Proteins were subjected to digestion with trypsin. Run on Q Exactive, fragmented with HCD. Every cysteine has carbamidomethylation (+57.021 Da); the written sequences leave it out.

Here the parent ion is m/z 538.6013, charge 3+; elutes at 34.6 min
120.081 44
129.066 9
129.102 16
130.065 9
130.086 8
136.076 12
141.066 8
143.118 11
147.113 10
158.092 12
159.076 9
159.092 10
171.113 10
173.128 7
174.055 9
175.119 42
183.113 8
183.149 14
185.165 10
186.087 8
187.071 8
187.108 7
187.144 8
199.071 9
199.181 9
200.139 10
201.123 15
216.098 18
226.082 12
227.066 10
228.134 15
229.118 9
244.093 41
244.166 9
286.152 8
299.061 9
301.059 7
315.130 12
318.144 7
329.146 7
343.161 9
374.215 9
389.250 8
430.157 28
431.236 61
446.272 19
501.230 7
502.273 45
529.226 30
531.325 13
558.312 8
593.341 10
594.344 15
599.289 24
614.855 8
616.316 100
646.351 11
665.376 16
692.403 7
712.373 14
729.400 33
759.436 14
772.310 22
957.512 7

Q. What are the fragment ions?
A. y1 +R (175.12) | y3 +AQ (374.22) | y4 +G (431.24) | y5 +A (502.27) | y6 +N (616.32) | y7 +L (729.40) | y9 +DL (957.51) | b2 +NE (244.09) | b3 +A (315.13) | b4 +D (430.16) | b5 +V (529.23) | b7 +QD (772.31) | y1-NH3 (158.09) | y2-NH3 (286.15) | y6-NH3 (599.29) | y7-NH3 (712.37) | b2-H2O (226.08) | b2-NH3 (227.07) | a2 (216.10) | a5 (501.23) | int AG (129.07) | int AD-CO (159.08) | int NA (186.09) | int AD (187.07) | int VQ-CO (200.14) | int DL-CO (201.12) | int VQ (228.13) | int DL (229.12) | int DVQ (343.16)

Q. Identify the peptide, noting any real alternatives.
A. NEADVQDLLNAGAQR
Match confidence: 99%

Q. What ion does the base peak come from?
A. m/z 616.316 is y6: the last 6 residues (NAGAQR), charge 1+.